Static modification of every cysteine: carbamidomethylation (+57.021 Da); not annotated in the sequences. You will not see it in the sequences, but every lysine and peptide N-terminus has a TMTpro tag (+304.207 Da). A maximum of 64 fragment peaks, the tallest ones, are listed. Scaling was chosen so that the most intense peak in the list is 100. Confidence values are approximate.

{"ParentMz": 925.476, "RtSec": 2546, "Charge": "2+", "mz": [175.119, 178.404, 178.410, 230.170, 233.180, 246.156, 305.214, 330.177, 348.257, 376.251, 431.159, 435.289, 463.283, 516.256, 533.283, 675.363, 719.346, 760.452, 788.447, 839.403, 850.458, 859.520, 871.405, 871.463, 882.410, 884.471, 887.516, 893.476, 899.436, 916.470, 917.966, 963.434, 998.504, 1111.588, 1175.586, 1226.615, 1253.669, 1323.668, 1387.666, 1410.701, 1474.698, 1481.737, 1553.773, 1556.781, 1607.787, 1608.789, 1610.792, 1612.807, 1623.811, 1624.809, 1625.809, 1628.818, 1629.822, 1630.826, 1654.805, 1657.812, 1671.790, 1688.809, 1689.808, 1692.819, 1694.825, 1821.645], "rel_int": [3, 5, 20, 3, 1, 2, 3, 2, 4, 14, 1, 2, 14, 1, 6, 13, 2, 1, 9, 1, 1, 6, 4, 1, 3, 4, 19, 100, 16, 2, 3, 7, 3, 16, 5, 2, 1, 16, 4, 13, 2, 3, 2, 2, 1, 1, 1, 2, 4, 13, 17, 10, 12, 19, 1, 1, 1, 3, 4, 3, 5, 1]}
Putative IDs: {"ASPDLVPM[Oxidation]GEWTAR": "99%"}
Intensity explained: 65%
Source protein: AP-2 complex subunit alpha-1 (AP2A1, O95782)
Position in protein: 178-191
Organism: Homo sapiens
Observed mass: 1848.937 Da
Order taken from the database: P3-D4, P7-M8, G9-E10, W11-T12
Fragment assignments:
y1 175.119
y2 246.156
y4 533.283
y6 719.346
y8 963.434
y10 1175.586
y12 1387.666
y13 1474.698
b1 376.251
b2 463.283
b4 675.363
b5 788.447
b6 887.516
y3-NH3 330.177
y4-NH3 516.256
y8-CH4SO 899.436
y9-CH4SO 998.504
y10-CH4SO 1111.588
y11-CH4SO 1226.615
y12-CH4SO 1323.668
y13-CH4SO 1410.701
b10-CH4SO 1253.669
b13-H2O 1657.812
a1 348.257
a2 435.289
a5 760.452
a6 859.520
parent-CH4SO++ 893.476
parent-H2O++ 916.470
PM[Oxidation]GE internal 431.159
intact tag 305.214

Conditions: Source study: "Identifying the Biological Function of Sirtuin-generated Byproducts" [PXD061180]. Organism(s): Homo sapiens. The peptides result from digestion with trypsin. For these measurements the instrument was Orbitrap Fusion Lumos and fragmentation was done by HCD.